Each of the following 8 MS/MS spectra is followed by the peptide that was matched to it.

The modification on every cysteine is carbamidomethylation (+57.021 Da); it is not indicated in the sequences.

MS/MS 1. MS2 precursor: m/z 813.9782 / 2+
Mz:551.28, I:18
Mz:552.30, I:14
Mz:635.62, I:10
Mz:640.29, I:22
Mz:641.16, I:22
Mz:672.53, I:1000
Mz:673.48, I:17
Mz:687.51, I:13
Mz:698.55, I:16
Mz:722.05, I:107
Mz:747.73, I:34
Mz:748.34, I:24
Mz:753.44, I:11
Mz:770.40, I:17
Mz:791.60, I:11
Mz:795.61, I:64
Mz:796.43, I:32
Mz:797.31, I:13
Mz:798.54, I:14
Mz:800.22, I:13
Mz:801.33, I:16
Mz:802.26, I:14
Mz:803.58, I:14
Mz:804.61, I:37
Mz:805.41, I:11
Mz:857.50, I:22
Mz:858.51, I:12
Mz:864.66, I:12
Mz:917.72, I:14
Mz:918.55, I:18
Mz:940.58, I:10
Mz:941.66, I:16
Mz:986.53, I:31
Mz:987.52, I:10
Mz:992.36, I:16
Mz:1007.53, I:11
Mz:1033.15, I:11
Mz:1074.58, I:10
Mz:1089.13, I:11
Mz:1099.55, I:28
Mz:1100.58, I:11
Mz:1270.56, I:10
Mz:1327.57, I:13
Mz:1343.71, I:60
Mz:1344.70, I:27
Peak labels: 857.50 [y8], 986.53 [y9], 1099.55 [y10], 1343.71 [y12], 672.53 [y12^2], 722.05 [y13^2], 748.34 [y14-H2O^2], 858.51 [y8+i], 987.52 [y9+i], 1100.58 [y10+i], 1344.70 [y12+i]
Peptide candidates:
#1 IAVPM[+15.9949]IEGLNLSLLK - firm

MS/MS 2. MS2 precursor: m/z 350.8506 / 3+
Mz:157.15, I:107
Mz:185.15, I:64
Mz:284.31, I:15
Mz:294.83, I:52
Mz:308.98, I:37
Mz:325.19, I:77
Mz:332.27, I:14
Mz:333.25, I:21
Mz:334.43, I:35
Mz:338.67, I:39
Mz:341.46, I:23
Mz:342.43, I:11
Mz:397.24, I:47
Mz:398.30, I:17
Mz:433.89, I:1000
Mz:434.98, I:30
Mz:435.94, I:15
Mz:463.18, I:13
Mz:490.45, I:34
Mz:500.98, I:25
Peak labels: 294.83 [y4^2], 433.89 [y6^2], 490.45 [y7^2], 185.15 [b2], 157.15 [a2 or y1-H2O]
Peptide candidates:
#1 AIYDLHYR - good

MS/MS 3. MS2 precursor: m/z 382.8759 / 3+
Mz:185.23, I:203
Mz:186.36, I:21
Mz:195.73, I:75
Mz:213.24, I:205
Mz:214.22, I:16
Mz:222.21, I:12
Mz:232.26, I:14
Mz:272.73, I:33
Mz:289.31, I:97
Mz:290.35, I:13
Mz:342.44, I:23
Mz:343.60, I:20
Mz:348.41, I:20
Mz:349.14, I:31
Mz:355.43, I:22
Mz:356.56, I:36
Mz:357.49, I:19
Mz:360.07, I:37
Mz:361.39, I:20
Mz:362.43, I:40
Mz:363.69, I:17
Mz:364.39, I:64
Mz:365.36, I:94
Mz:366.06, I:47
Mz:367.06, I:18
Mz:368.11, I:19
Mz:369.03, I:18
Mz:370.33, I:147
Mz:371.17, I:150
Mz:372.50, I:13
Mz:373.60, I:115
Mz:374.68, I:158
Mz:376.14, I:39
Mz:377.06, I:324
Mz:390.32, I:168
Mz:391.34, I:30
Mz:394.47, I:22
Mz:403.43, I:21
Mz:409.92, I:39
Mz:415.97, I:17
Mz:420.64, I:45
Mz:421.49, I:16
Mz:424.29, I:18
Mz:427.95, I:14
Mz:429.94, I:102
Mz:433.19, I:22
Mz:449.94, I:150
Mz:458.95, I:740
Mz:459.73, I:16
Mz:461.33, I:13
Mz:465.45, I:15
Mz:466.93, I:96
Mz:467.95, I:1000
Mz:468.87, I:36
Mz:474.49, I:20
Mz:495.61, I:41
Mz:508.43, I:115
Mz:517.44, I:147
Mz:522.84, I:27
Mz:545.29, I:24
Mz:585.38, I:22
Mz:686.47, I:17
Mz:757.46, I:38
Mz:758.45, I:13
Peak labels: 289.31 [y3], 390.32 [y4], 403.43 [y8^2], 467.95 [y9^2], 517.44 [y10^2], 213.24 [b2], 342.44 [b3], 585.38 [b5], 757.46 [b7], 429.94 [b8^2], 508.43 [y10-H2O^2], 370.33 [b7-H2O^2], 185.23 [a2], 377.06 [precursor-H2O^3], 391.34 [y4+i], 758.45 [b7+i]
Peptide candidates:
#1 LVEKDTATGGR - firm

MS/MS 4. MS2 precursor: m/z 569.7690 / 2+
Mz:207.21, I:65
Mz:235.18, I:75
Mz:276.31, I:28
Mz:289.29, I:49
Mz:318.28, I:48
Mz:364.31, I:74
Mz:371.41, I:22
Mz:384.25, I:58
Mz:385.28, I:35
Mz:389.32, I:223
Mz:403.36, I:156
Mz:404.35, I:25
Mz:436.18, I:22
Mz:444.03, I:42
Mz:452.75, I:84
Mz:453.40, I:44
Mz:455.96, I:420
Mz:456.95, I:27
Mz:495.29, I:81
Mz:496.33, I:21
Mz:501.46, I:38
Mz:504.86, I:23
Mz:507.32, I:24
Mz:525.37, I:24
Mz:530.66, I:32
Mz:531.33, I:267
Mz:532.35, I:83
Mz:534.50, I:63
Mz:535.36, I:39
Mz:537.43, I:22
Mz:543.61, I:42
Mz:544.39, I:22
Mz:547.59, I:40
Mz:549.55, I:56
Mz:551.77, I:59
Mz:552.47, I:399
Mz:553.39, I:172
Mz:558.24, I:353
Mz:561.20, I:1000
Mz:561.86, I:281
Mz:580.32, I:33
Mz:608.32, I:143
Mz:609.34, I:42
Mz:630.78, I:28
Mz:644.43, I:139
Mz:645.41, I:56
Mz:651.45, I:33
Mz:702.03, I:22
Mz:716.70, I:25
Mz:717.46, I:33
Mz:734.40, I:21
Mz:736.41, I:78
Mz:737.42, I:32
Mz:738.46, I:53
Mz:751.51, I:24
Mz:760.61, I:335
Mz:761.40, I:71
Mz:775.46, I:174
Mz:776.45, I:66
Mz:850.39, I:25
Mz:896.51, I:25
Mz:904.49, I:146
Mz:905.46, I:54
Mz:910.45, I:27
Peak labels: 289.29 [y2], 403.36 [y3], 531.33 [y4], 644.43 [y5], 775.46 [y6], 904.49 [y7], 452.75 [y7^2], 235.18 [b2], 364.31 [b3], 495.29 [b4], 608.32 [b5], 736.41 [b6], 850.39 [b7], 207.21 [a2], 580.32 [a5], 561.20 [precursor-H2O^2], 404.35 [y3+i], 496.33 [b4+i], 532.35 [y4+i], 609.34 [b5+i], 645.41 [y5+i], 737.42 [b6+i], 776.45 [y6+i], 905.46 [y7+i]
Peptide candidates:
#1 AYEMLQNNR - firm

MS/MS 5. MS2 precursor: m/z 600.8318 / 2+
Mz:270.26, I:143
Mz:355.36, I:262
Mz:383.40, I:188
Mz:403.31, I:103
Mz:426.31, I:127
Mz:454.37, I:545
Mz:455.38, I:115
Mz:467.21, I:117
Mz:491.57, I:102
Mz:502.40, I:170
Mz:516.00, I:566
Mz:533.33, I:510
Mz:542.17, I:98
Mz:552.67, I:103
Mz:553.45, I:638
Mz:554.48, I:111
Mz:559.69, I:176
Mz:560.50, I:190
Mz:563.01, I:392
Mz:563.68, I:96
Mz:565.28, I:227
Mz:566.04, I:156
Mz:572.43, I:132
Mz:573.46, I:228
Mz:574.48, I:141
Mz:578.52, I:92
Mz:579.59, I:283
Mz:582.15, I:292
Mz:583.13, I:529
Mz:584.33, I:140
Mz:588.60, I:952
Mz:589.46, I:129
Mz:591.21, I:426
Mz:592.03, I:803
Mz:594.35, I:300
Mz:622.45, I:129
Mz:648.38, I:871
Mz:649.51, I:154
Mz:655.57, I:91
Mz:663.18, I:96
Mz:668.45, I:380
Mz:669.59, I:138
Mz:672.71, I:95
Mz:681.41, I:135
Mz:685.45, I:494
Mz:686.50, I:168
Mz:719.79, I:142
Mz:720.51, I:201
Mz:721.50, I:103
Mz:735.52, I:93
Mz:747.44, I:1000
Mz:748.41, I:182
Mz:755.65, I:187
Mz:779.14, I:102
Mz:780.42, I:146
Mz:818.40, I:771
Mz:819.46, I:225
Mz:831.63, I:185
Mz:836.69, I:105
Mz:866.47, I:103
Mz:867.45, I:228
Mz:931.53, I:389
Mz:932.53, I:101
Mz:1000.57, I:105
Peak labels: 533.33 [y5], 648.38 [y6], 747.44 [y7], 818.40 [y8], 931.53 [y9], 516.00 [y10^2], 270.26 [b3], 383.40 [b4], 454.37 [b5], 553.45 [b6], 668.45 [b7], 355.36 [a4], 426.31 [a5], 592.03 [precursor-H2O^2], 455.38 [b5+i], 554.48 [b6+i], 649.51 [y6+i], 669.59 [b7+i], 748.41 [y7+i], 819.46 [y8+i], 932.53 [y9+i]
Peptide candidates:
#1 VAVLAVDPSSSR - firm

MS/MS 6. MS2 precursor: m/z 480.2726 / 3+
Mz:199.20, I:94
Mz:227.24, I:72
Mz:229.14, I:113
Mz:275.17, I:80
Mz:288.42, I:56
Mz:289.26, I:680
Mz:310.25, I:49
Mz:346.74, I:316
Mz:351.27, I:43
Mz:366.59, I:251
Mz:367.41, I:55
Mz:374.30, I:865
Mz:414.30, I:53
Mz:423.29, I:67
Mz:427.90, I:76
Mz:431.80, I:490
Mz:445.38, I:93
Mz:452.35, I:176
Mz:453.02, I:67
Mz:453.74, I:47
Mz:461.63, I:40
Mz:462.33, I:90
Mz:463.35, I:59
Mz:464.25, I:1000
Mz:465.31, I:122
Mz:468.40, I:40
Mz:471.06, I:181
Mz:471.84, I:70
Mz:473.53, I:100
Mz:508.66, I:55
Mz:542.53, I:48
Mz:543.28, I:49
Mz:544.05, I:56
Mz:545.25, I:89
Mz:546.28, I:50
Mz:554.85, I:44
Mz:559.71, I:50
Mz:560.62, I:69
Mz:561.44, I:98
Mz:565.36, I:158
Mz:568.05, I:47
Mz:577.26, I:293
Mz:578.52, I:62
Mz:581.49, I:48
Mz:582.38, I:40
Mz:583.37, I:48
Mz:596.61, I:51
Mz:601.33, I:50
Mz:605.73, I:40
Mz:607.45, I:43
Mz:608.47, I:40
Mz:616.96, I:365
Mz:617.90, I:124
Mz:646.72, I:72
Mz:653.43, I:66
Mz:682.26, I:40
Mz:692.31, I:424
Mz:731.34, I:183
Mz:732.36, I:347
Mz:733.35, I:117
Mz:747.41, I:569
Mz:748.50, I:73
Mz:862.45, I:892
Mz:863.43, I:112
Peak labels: 310.25 [y2], 747.41 [y6], 374.30 [y6^2], 862.45 [y7], 431.80 [y7^2], 545.25 [y9^2], 351.27 [b3], 464.25 [b4], 577.26 [b5], 289.26 [b5^2], 692.31 [b6], 346.74 [b6^2], 452.35 [b8^2], 565.36 [b10^2], 465.31 [b4+i], 748.50 [y6+i], 863.43 [y7+i]
Peptide candidates:
#1 HVNLLDPNLIYK - firm

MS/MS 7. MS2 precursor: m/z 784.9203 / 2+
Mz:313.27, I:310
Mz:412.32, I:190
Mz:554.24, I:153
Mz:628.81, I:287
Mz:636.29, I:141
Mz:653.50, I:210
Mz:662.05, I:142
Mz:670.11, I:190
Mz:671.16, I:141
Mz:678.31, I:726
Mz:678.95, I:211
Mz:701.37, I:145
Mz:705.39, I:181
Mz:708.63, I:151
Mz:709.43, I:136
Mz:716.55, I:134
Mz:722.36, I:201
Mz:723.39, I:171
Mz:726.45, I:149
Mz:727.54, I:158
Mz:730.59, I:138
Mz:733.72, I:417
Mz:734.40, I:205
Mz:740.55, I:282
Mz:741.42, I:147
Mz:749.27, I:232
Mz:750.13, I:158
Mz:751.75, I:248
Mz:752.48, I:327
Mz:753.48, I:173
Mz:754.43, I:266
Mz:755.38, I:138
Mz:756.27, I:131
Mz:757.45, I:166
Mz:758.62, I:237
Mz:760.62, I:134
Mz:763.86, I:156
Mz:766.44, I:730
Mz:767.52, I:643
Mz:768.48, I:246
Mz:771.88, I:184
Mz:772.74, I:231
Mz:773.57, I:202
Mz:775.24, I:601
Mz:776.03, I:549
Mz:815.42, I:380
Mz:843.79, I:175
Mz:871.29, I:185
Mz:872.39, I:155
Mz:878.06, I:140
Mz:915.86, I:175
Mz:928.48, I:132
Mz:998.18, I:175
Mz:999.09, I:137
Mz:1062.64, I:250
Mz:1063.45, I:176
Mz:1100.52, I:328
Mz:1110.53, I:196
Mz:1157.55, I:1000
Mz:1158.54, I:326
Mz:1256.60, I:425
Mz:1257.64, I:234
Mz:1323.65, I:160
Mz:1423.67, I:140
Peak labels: 701.37 [y6], 815.42 [y7], 928.48 [y8], 1100.52 [y10], 1157.55 [y11], 1256.60 [y12], 628.81 [y12^2], 678.31 [y13^2], 313.27 [b3], 412.32 [b4], 754.43 [b8], 1110.53 [b11], 1323.65 [b13], 755.38 [b8+i], 1158.54 [y11+i], 1257.64 [y12+i]
Peptide candidates:
#1 NVVVGGDINNQNVVK - firm

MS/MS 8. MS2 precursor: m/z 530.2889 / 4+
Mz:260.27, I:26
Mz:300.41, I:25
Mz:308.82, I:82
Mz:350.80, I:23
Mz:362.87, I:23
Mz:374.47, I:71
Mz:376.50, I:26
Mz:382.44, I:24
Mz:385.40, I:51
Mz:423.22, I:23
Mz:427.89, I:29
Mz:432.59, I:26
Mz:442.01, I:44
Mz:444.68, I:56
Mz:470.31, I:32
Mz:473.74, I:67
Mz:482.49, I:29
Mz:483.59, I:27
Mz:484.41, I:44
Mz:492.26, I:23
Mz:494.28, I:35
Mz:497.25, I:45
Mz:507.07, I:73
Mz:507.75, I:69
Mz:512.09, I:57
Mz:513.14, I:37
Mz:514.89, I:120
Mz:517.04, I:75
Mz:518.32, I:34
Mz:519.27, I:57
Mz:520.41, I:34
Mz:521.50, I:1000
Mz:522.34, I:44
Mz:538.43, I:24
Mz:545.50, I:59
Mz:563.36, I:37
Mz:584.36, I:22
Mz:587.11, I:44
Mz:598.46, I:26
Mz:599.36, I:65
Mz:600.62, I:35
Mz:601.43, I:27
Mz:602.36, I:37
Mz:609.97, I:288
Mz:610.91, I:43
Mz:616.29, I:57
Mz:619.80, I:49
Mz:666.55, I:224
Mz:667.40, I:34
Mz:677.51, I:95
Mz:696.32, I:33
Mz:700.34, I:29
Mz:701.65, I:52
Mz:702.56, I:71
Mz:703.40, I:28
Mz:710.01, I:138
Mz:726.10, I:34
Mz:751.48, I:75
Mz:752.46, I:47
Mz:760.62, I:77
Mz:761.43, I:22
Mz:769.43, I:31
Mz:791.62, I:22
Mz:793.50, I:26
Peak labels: 519.27 [y4], 609.97 [y10^2], 666.55 [y11^2], 710.01 [y12^2], 470.31 [b4], 599.36 [b5], 700.34 [b6], 677.51 [b12-H2O^2]
Peptide candidates:
#1 DKILETSLENLDLDPFKK - good

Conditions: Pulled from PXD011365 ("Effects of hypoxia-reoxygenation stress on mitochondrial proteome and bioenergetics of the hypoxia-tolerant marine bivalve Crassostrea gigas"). Sample species: Magallana gigas. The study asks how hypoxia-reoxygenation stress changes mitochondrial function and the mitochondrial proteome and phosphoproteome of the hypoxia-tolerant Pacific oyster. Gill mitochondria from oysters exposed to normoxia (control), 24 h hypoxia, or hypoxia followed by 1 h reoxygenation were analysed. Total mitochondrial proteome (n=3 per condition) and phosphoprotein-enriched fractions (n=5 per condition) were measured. Cleaved with trypsin. Fragments were measured at unit resolution, so match them within 0.5 m/z.